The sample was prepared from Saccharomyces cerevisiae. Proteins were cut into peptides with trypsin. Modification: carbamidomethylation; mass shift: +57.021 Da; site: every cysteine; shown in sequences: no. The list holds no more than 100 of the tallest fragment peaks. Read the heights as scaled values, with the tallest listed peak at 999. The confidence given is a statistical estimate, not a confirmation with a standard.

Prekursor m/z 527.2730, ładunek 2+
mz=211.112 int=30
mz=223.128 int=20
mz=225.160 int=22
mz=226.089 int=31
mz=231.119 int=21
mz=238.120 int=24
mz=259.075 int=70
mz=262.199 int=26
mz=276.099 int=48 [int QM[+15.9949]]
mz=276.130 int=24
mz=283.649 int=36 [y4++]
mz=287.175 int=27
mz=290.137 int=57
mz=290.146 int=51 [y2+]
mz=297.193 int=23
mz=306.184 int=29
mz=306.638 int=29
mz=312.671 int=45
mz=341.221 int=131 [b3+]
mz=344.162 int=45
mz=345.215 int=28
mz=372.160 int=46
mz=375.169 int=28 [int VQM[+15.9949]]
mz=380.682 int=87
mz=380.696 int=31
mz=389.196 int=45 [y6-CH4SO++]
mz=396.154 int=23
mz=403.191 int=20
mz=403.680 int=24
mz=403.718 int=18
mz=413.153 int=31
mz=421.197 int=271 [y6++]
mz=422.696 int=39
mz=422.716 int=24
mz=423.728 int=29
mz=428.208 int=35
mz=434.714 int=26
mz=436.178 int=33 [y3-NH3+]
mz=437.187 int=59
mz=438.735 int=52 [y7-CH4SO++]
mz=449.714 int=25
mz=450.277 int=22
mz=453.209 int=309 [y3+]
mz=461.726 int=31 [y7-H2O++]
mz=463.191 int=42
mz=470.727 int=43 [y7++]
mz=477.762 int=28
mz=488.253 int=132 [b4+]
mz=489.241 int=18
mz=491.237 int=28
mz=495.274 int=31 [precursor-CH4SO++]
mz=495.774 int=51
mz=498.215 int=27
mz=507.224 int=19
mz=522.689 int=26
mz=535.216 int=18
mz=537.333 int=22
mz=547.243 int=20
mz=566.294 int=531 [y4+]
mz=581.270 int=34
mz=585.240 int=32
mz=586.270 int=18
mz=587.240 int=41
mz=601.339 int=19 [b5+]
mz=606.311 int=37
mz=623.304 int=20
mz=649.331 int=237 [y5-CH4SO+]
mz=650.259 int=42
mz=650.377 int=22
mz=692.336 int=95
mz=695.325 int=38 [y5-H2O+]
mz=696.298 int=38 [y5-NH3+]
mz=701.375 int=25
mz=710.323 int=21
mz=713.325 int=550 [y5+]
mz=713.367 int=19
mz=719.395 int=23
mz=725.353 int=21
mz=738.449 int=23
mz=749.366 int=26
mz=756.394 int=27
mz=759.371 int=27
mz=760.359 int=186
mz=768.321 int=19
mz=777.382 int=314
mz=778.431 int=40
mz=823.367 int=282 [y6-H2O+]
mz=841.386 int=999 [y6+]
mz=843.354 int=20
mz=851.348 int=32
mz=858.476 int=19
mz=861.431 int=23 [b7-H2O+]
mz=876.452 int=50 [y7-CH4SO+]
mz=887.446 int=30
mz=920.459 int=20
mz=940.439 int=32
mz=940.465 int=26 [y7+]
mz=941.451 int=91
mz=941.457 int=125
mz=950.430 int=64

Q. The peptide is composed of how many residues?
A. It has 8 residues.

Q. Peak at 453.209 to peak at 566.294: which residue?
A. With a residue mass of 113.084, leucine or isoleucine (L/I) matches the gap of 113.085.

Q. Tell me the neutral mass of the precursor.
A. In daltons, 1052.531, from (m/z − 1.00728) × 2.

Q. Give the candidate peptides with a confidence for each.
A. LVQM[+15.9949]LYDR (0.99)

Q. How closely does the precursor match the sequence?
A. The calculated m/z equals 527.2735; accordingly, the error equals -1.0 ppm.